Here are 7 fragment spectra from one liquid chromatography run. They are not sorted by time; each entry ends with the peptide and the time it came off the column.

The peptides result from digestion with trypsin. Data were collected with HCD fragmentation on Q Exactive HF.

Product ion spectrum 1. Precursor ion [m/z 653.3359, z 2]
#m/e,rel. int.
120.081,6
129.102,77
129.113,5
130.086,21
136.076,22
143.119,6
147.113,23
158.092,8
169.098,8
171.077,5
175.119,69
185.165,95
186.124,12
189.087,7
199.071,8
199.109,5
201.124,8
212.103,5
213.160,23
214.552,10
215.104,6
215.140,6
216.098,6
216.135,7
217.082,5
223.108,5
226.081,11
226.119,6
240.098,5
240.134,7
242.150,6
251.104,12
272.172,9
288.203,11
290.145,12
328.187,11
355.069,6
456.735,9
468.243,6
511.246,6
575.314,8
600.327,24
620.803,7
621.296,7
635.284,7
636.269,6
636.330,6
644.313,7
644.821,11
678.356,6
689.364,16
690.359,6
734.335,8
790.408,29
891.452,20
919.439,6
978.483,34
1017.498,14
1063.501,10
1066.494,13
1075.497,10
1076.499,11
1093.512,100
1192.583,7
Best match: LVDSTTNSELAR, 99%
Identified fragments: immonium R 129.113, y1-NH3+ 158.092, internal ST-H2O 171.077, y1+ 175.119, a2+ 185.165, internal ST 189.087, internal SE-H2O 199.071, b2+ 213.160, internal VD 215.104, internal TN 216.098, internal SE 217.082, b3+ 328.187, y5+ 575.314, prec-NH3++ 644.821, y6+ 689.364, y7+ 790.408, y8+ 891.452, y9+ 978.483, y10-H2O+ 1075.497, y10-H2O+ iso1 1076.499, y10+ 1093.512, y11+ 1192.583
Eluted at 11.9 min

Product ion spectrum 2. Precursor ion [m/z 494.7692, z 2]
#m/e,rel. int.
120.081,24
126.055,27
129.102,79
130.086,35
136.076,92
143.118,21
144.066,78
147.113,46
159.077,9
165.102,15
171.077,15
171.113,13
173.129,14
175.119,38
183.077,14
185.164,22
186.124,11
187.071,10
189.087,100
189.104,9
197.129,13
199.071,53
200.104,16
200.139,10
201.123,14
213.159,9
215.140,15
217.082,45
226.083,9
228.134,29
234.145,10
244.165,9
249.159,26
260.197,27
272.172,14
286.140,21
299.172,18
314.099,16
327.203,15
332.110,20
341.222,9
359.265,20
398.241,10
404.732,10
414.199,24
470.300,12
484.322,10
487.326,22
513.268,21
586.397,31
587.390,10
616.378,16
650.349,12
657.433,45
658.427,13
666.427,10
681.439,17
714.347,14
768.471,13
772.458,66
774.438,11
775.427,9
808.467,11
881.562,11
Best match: DTDAVQVIK, 99%
Identified fragments: y1-H2O+ 129.102, y1-NH3+ 130.086, y1+ 147.113, a2+ 189.087, b2-H2O+ 199.071, b2+ 217.082, y4++ 244.165, y2+ 260.197, internal DAV 286.140, internal AVQ 299.172, b3-H2O+ 314.099, internal VQV 327.203, b3+ 332.110, y3+ 359.265, internal AVQV 398.241, internal DAVQ 414.199, y4-NH3+ 470.300, y4+ 487.326, y5+ 586.397, y6+ 657.433, y7+ 772.458
Eluted at 13.6 min

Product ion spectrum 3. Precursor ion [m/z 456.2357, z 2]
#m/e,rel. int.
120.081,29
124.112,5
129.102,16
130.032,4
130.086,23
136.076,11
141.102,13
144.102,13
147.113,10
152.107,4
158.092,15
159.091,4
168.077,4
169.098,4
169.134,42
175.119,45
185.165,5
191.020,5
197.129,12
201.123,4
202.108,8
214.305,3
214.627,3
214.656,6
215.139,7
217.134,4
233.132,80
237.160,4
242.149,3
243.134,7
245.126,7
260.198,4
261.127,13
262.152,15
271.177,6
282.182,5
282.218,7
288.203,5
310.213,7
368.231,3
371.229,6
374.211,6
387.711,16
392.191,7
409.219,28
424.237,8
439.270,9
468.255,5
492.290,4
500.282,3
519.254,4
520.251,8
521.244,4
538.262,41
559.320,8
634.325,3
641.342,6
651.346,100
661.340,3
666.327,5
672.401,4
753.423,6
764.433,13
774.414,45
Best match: M[Oxidation]ILEFSR, 99%
Identified fragments: immonium F 120.081, y1-NH3+ 158.092, y1+ 175.119, b2-CH4SO+ 197.129, internal LE-CO 215.139, a2+ 233.132, internal LE 243.134, y2-NH3+ 245.126, b2+ 261.127, y2+ 262.152, b3-CH4SO+ 310.213, b3+ 374.211, y3-NH3+ 392.191, y3+ 409.219, prec-CH4SO++ 424.237, y4-H2O+ 520.251, y4+ 538.262, y5-NH3+ 634.325, y5+ 651.346, y6+ 764.433
Eluted at 17.3 min

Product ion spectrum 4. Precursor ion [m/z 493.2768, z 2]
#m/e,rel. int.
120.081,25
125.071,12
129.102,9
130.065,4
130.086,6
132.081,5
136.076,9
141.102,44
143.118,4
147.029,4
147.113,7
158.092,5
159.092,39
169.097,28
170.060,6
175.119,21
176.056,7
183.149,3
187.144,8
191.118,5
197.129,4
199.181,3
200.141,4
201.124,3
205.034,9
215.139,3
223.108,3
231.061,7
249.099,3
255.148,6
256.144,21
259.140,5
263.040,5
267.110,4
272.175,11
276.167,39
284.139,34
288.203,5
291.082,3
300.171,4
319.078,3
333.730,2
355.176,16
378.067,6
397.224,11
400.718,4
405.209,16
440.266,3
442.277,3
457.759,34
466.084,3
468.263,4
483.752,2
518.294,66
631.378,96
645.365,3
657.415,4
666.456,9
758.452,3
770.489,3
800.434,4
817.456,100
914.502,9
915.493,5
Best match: APWLLETR, 99%
Identified fragments: a2+ 141.102, y1-NH3+ 158.092, immonium W 159.092, b2+ 169.097, y1+ 175.119, internal PW-CO 256.144, y2-NH3+ 259.140, internal WL-CO 272.175, y2+ 276.167, internal PW 284.139, internal WL 300.171, b3+ 355.176, internal PWL 397.224, y6-NH3++ 400.718, y3+ 405.209, a4+ 440.266, y7++ 457.759, b4+ 468.263, y4+ 518.294, y5+ 631.378, y6-NH3+ 800.434, y6+ 817.456, y7+ 914.502
Eluted at 21.4 min

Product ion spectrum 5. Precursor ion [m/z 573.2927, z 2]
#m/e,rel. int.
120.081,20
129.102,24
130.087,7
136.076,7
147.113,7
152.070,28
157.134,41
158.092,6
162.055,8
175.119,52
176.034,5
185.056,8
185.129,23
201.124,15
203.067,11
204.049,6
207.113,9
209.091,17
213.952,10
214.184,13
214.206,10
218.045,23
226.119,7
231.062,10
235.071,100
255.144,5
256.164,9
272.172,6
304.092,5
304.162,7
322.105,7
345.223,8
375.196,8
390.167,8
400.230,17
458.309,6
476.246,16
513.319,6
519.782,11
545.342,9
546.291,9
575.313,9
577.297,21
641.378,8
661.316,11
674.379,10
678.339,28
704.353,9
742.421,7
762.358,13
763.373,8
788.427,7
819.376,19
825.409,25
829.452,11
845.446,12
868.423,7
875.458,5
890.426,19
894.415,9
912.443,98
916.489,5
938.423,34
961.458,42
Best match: AIAADETLADR, 99%
Identified fragments: a2+ 157.134, y1-NH3+ 158.092, y1+ 175.119, b2+ 185.129, b3+ 256.164, y5+ 575.313, y6+ 704.353, y7+ 819.376, y8+ 890.426, y9+ 961.458
Eluted at 13.3 min

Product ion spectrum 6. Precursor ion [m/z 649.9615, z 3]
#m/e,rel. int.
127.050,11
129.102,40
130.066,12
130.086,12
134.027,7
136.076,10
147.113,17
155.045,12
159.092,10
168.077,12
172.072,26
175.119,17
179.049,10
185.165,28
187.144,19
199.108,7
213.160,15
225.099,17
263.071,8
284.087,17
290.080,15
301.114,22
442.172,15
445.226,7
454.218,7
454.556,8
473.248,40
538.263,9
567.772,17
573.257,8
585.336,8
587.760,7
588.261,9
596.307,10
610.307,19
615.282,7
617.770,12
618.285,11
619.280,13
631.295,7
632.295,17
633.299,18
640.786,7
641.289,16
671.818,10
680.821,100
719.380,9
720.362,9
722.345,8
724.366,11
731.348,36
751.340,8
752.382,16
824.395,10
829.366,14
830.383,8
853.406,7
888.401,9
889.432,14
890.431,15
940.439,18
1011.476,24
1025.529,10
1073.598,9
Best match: GNEWTPESGTHAAHPNSR, 99%
Identified fragments: b2-NH3+ 155.045, immonium W 159.092, b2+ 172.072, y1+ 175.119, internal TP 199.108, b3-NH3+ 284.087, b3+ 301.114, y8++ 445.226, y4+ 473.248, y11++ 567.772, y5+ 610.307, y12++ 632.295, y13-H2O++ 671.818, y13++ 680.821, y14-H2O++ 722.345, y14++ 731.348, y7+ 752.382, y15++ 824.395, y8+ 889.432, y8+ iso1 890.431
Eluted at 9.9 min

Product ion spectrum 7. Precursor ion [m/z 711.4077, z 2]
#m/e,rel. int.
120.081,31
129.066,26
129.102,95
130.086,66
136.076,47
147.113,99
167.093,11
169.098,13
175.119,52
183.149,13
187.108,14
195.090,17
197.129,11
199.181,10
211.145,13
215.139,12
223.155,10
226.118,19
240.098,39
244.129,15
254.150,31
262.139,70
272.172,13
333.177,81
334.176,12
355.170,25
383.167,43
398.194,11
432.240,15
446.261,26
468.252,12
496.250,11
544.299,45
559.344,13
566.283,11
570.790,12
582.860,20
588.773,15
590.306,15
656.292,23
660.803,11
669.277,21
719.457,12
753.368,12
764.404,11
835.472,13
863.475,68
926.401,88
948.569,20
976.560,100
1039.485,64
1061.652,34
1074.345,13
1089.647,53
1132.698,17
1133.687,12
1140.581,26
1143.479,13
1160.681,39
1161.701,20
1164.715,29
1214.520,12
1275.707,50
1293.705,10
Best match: [Acetyl]-SQPGRPVVLIADK, 99%
Identified fragments: y1-H2O+ 129.102, y1-NH3+ 130.086, y1+ 147.113, internal PV 197.129, internal QP 226.118, b2-H2O+ 240.098, y2-H2O+ 244.129, y2+ 262.139, y3+ 333.177, b8++ 432.240, y4+ 446.261, y5+ 559.344, y11++ 582.860, b7+ 764.404, b8+ 863.475, a9+ 948.569, b9+ 976.560, a10+ 1061.652, b10+ 1089.647, b11+ 1160.681, y11+ 1164.715, b12+ 1275.707
Eluted at 17.2 min